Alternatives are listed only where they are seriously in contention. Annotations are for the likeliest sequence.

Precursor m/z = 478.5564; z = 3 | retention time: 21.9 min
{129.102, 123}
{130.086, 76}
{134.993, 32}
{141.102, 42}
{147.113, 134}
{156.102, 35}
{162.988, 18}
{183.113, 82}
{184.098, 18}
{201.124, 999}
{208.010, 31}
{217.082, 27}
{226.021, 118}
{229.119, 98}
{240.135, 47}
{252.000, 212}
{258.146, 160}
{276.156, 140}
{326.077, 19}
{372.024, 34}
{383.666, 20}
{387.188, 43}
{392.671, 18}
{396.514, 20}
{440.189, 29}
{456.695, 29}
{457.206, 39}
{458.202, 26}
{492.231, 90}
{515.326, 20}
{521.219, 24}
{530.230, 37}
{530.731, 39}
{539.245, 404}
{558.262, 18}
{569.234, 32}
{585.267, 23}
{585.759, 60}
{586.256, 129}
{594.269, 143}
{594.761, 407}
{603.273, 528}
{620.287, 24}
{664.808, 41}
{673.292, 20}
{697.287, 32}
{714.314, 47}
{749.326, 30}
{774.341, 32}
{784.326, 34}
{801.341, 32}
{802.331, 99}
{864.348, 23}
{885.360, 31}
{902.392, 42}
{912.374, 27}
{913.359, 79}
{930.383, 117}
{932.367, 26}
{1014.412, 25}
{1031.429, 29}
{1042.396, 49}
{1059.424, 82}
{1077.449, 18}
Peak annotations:
y1 +K: 147.113
y2 +E: 276.156
y4 +SE: 492.231
y5 +Q: 620.287
y6 +E: 749.326
y9²⁺ +GRD: 539.245
y10²⁺ +Q: 603.273
b2 +DL: 229.119
y1-H2O: 129.102
y1-NH3: 130.086
y2-H2O: 258.146
y3-H2O: 387.188
y9-NH3²⁺: 530.731
y10-H2O²⁺: 594.269
y10-NH3²⁺: 594.761
a2: 201.124
int(SE): 217.082
int(GRDE): 458.202
Peptide candidates:
1) DLQGRDEQSEEK [99%]
Modifications: none
Molecular formula: C56H92N18O26
Mass error: +3.0 ppm
Organism: Homo sapiens

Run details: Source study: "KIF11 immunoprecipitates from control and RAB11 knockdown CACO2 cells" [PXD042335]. Sample origin: Homo sapiens. Experimental condition: strain: Caco2; material: cell lysate immunoprecipitate. Proteins were proteolysed with trypsin. The mass spectrometer used was Q Exactive HF, with HCD as the fragmentation method.